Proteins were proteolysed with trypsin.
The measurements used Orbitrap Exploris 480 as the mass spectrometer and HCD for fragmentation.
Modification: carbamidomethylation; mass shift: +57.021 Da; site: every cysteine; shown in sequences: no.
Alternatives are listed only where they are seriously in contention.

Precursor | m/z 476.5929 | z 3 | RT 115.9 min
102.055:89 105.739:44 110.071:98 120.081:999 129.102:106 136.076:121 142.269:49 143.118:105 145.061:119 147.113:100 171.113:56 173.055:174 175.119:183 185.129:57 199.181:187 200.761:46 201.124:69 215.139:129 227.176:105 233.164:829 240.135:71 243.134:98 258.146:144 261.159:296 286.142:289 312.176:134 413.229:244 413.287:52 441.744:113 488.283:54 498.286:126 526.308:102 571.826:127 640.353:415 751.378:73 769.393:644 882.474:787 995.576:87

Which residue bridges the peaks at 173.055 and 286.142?
Observed 113.087, residue mass 113.084, matched to leucine or isoleucine (L/I).

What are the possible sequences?
- DGLFILENLTHR | 99%

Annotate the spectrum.
imm E at 102.055 | imm H at 110.071 | imm F at 120.081 | GL-CO internal at 143.118 | a2+ at 145.061 | GL internal at 171.113 | b2+ at 173.055 | y1+ at 175.119 | IL-CO internal at 199.181 | LT internal at 215.139 | IL internal at 227.176 | LF-CO internal at 233.164 | LE internal at 243.134 | a3+ at 258.146 | LF internal at 261.159 | b3+ at 286.142 | y2+ at 312.176 | y3+ at 413.229 | y7++ at 441.744 | y8++ at 498.286 | y4+ at 526.308 | y9++ at 571.826 | y5+ at 640.353 | y6-H2O+ at 751.378 | y6+ at 769.393 | y7+ at 882.474 | y8+ at 995.576

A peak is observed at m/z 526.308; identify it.
Ion: y4+. m/z: 526.308. Corresponds to the last 4 residues (LTHR), charge 1+.

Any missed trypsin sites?
No missed sites.

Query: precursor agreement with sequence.
The expected m/z is 476.5929, making the error 0.0 ppm.

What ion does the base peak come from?
The signal at m/z 120.081 is annotated imm F: the immonium ion of phenylalanine.